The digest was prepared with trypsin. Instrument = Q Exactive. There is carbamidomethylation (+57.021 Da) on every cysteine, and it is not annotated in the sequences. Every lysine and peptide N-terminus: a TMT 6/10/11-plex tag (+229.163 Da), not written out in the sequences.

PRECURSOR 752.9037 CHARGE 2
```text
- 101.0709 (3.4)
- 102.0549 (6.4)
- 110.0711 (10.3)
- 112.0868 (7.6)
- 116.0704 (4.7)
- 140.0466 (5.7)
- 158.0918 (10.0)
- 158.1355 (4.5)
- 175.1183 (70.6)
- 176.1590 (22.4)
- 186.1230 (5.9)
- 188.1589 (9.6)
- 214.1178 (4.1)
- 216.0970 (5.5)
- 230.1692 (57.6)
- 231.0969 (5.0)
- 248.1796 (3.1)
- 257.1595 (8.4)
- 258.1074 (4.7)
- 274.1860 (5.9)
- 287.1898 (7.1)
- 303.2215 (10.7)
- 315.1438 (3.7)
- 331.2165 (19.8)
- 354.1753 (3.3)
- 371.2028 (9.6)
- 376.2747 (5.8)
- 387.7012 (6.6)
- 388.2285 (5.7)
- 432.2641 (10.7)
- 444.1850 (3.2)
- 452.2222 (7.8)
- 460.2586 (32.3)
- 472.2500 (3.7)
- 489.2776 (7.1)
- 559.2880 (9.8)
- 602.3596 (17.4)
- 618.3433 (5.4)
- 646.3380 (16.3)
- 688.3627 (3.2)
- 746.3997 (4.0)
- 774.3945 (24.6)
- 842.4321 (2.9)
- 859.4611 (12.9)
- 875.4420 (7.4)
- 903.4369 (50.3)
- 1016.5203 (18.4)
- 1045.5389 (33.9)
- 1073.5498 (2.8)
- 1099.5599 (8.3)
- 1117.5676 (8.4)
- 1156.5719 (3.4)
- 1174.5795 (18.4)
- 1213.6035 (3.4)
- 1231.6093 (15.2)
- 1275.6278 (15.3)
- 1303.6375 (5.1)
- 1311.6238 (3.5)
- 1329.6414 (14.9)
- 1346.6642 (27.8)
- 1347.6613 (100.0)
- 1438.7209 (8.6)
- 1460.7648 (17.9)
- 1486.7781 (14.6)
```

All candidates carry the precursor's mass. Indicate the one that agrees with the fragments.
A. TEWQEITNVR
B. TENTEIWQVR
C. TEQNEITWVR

Pick A, TEWQEITNVR. Series b and y, matched ions: 16 for A, 7 for B and 7 for C.

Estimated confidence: near certain, 99%
Fragment matches: 101.0709 Q immonium; 102.0549 E immonium; 112.0868 R-NH3 immonium; 158.0918 y1-NH3; 175.1183 y1; 186.1230 int NV-CO; 214.1178 int NV; 216.0970 int TN; 230.1692 tag ion; 257.1595 y2-NH3; 258.1074 int QE; 274.1860 y2; 303.2215 a1; 315.1438 int WQ; 331.2165 b1; 371.2028 y3-NH3; 388.2285 y3; 432.2641 a2; 444.1850 int EWQ; 460.2586 b2; 472.2500 y4-NH3; 489.2776 y4; 602.3596 y5; 618.3433 a3; 646.3380 b3; 746.3997 a4; 774.3945 b4; 842.4321 y7-NH3; 859.4611 y7; 875.4420 a5; 903.4369 b5; 1016.5203 b6; 1045.5389 y8; 1099.5599 b7-H2O; 1117.5676 b7; 1156.5719 y9-H2O; 1174.5795 y9; 1213.6035 b8-H2O; 1231.6093 b8